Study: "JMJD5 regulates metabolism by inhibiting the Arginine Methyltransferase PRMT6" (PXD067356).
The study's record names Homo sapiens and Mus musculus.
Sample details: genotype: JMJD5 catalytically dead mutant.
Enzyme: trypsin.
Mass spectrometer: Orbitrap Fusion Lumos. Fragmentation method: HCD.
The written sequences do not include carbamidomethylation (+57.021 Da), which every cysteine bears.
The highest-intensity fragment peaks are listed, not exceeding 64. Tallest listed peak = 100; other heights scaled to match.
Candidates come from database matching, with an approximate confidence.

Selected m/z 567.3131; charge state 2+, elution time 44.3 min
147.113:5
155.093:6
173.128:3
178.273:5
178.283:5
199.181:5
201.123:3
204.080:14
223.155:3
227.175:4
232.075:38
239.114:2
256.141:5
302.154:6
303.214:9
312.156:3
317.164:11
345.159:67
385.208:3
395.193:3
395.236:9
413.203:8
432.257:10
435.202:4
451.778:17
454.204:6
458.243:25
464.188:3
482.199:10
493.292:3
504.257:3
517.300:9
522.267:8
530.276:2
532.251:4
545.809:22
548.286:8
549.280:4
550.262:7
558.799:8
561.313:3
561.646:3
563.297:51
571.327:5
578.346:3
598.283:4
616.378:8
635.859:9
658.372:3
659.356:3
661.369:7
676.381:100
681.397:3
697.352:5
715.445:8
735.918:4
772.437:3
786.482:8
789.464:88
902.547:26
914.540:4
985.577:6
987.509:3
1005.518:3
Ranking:
1. [Carbamyl]-GMLLLMERK, probability 90%
Mods: carbamylation on the N-terminus; Formula: C48H88N14O13S2; Theoretical neutral mass: 1132.6097 Da; Precursor mass error: +1.7 ppm; Explained intensity: 71%; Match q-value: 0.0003; Residues whose order the peaks leave open: none
Explained peaks:
y(1) +K 147.113
y(2) +R 303.214
y(3) +E 432.257
y(4) +M 563.297
y(5) +L 676.381
y(6) +L 789.464
y(6)++ 395.236
y(7) +L 902.547
y(7)++ 451.778
y(8)++ +M 517.300
b(2) +[Carbamyl]-GM 232.075
b(3) +L 345.159
b(4) +L 458.243
b(5) +L 571.327
b(8) +MER 987.509
y(5)-H2O 658.372
y(5)-NH3 659.356
y(6)-NH3 772.437
a(2) 204.080
a(3) 317.164
p-NH3++ 558.799
internal-LL-CO 199.181
internal-LL 227.175
internal-LMER 530.276